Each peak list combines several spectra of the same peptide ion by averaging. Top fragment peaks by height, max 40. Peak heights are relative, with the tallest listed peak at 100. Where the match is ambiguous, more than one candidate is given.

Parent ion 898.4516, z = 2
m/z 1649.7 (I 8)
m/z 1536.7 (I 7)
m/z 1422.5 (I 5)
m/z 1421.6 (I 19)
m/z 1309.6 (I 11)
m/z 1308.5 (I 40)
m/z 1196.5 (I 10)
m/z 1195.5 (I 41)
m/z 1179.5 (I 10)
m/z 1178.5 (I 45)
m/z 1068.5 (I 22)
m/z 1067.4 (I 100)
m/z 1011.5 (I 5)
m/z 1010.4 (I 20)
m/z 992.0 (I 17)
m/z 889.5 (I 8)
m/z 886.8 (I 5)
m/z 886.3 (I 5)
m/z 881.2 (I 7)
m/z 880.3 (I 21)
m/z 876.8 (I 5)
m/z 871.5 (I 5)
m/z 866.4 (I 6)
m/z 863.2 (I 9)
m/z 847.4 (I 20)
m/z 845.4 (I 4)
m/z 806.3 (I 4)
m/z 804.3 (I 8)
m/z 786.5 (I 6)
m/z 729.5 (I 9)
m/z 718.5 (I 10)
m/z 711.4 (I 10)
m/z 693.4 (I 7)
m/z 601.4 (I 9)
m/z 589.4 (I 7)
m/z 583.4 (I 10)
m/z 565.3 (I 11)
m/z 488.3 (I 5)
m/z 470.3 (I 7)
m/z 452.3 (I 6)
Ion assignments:
718.5	y6
847.4	y7
1010.4	y8
1067.4	y9
1195.5	y10
1308.5	y11
1421.6	y12
804.3	y14++
488.3	b5
601.4	b6
729.5	b7
786.5	b8
1536.7	b14
1649.7	b15
1178.5	y10-NH3
470.3	b5-H2O
583.4	b6-H2O
711.4	b7-H2O
889.5	parent-H2O++
1011.5	y8 iso1
1068.5	y9 iso1
1179.5	y10-NH3 iso1
1196.5	y10 iso1
1309.6	y11 iso1
1422.5	y12 iso1
Top hit: TSSVLIQGYEEDDVLK, secure, 99%
PTMs: none | Calculated mass: 1794.8887 Da | Organism: Schizosaccharomyces pombe | Stretches of unproven order: T1-S2, S3-V4, E11-V14

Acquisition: This sample is of Schizosaccharomyces pombe origin. Note that fragmentation was by CID. MS2 resolution: low (0.5 m/z tolerance).